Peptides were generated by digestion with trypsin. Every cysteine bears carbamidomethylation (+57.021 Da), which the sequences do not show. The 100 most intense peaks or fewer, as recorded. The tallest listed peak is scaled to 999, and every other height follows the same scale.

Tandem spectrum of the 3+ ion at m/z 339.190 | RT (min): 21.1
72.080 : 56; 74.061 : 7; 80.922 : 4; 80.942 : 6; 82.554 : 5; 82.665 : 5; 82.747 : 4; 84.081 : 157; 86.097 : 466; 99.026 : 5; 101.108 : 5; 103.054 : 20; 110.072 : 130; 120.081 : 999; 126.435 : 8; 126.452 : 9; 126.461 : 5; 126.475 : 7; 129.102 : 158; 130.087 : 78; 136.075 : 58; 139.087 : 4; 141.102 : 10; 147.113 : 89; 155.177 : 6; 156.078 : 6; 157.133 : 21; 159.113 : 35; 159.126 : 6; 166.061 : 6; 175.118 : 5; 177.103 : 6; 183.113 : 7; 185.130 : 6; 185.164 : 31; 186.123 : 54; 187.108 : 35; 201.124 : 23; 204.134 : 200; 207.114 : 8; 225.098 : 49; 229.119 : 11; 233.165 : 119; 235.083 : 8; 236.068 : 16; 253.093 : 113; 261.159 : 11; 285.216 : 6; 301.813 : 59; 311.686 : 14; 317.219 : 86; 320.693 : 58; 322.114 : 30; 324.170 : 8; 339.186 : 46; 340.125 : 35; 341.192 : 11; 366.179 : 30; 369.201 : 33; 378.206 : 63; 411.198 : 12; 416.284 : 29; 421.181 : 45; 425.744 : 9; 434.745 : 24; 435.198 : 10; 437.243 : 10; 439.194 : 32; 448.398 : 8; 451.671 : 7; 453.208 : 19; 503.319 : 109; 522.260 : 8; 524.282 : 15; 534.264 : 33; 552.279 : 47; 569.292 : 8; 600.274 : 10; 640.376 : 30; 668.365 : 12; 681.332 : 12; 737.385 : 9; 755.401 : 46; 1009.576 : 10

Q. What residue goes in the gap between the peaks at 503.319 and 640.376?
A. The gap is 137.057, which matches histidine (H), residue mass 137.059.

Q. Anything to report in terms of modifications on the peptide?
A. No, there is none to report.

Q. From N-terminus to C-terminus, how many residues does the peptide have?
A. 9 residues.

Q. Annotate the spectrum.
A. y1 at 147.113, y1^2 at 74.061, y2 at 204.134, y3 at 317.219, y3^2 at 159.113, y4 at 416.284, y5 at 503.319, y6 at 640.376, y6^2 at 320.693, y7 at 755.401, y7^2 at 378.206, y8^2 at 434.745, b2 at 261.159, b5 at 600.274, y1-H2O at 129.102, y1-NH3 at 130.087, y2-H2O at 186.123, y2-NH3 at 187.108, y6-H2O^2 at 311.686, y7-H2O at 737.385, y7-H2O^2 at 369.201, y8-H2O^2 at 425.744, b6-H2O at 681.332, a2 at 233.165, internal ID-CO at 201.124, internal HS at 225.098, internal ID at 229.119, internal DH at 253.093, internal DHS-H2O at 322.114, internal DHS at 340.125, internal IDH at 366.179, internal DHSV at 439.194, internal IDHS at 453.208, imm(V) at 72.080, imm(K-NH3) at 84.081, imm(L/I) at 86.097, imm(K) at 101.108, imm(H) at 110.072, imm(F) at 120.081

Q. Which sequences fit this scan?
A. FIDHSVIGK (0.99)